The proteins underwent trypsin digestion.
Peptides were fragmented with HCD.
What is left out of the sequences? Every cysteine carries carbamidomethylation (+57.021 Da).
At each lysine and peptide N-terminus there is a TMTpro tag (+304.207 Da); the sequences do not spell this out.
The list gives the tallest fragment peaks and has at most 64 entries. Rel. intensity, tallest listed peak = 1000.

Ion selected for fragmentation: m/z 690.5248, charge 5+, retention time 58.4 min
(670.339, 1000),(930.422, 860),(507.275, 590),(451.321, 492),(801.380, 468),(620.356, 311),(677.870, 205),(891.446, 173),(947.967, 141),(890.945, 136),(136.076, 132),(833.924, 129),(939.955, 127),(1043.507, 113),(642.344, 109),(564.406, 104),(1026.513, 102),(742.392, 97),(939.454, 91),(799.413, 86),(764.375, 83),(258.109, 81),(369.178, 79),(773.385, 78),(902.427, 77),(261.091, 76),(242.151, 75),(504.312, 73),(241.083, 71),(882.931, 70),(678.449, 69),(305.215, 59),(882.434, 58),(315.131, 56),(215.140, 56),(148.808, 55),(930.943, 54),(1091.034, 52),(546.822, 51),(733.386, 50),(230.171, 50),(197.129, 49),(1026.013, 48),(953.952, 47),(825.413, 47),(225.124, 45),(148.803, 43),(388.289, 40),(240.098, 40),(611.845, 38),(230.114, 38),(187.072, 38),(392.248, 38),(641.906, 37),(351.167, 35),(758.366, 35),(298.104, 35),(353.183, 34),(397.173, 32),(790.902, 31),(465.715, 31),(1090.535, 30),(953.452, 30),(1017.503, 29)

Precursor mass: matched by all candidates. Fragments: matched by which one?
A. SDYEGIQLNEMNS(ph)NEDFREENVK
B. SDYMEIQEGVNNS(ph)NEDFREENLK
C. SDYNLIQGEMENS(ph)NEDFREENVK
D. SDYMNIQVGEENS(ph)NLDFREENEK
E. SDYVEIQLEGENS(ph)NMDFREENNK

B, peptide SDYMEIQEGVNNS(ph)NEDFREENLK.

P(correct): 0.99
Annotated peaks: 136.076 [imm Y], 187.072 [int. EG], 230.114 [int. QE-CO], 240.098 [int. QE-H2O], 242.151 [int. IQ], 258.109 [int. QE], 261.091 [int. ME], 305.215 [intact tag], 315.131 [int. QEG], 392.248 [b1], 451.321 [y1], 507.275 [b2], 546.822 [y6²⁺], 564.406 [y2], 611.845 [y7-NH3²⁺], 620.356 [y7²⁺], 642.344 [a3], 670.339 [b3], 677.870 [y8²⁺], 678.449 [y3], 733.386 [y9-H2O²⁺], 742.392 [y9²⁺], 773.385 [a4], 790.902 [y10-NH3²⁺], 799.413 [y10²⁺], 801.380 [b4], 833.924 [y11-H3PO4²⁺], 890.945 [y12-H3PO4²⁺], 891.446 [y12-H3PO4²⁺+i], 902.427 [a5], 930.422 [b5], 947.967 [y13-H3PO4²⁺], 1026.013 [y15-H3PO4²⁺], 1026.513 [y15-H3PO4²⁺+i], 1043.507 [b6], 1090.535 [y16-H3PO4²⁺], 1091.034 [y16-H3PO4²⁺+i]